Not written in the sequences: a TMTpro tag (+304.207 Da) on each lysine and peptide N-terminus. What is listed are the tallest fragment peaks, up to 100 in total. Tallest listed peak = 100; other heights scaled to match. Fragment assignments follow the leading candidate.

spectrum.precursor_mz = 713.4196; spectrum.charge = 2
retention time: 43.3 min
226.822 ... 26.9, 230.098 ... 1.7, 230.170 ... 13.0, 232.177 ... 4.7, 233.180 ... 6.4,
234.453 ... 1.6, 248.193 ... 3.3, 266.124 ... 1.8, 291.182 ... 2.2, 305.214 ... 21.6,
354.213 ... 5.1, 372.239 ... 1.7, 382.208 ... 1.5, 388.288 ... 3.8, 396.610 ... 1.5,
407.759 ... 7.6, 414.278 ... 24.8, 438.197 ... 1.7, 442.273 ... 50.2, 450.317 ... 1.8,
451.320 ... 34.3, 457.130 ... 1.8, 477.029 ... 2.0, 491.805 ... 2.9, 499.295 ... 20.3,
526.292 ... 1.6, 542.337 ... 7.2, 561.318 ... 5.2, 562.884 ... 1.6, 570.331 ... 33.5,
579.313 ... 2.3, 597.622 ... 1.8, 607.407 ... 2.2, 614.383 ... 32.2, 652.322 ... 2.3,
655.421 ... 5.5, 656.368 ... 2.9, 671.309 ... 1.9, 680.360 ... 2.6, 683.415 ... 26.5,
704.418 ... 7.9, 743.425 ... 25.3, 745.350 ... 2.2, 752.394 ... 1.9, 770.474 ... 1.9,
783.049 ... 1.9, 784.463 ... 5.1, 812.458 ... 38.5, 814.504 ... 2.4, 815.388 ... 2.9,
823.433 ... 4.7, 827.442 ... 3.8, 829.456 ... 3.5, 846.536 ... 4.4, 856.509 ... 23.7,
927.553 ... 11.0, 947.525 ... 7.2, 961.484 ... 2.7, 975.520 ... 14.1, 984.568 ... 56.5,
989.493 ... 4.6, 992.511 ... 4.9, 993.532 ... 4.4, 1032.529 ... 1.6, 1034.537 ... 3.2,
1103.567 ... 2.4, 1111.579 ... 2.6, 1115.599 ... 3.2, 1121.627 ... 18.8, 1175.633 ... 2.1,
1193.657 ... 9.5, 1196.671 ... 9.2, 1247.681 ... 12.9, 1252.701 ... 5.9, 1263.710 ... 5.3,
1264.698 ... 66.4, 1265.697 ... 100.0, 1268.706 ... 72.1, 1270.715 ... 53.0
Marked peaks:
- y1, 451.320
- y2, 614.383
- y3, 743.425
- y4, 856.509
- y5, 927.553
- y6, 984.568
- b1, 442.273
- b2, 499.295
- b3, 570.331
- b4, 683.415
- b5, 812.458
- b6, 975.520
- a1, 414.278
- a3, 542.337
- a4, 655.421
- a5, 784.463
- a6, 947.525
- parent-H2O++, 704.418
- whole tag, 305.214
Top hit: HGALEYK
Est. probability: 99%
Modified residues: only the fixed ones; Molecular formula: C53[13C]14H106N12[15N]4O17; Monoisotopic mass: 1424.8273 Da; Explained intensity: 46%; Protein: RNA signal recognition particle (ybaA, Q6MH99); Location: 34-40; Order not fixed by the main ion series: none

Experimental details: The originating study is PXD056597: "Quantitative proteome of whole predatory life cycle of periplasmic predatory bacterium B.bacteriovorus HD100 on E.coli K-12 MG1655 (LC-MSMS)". Taxon: Bdellovibrio bacteriovorus HD100. Sample conditions: strain: HD100 and K-12 MG1655; material: cell pellet; genotype: wild type; medium: Ca/HEPES buffer. Digestion: trypsin. Data acquired on Orbitrap Fusion Lumos.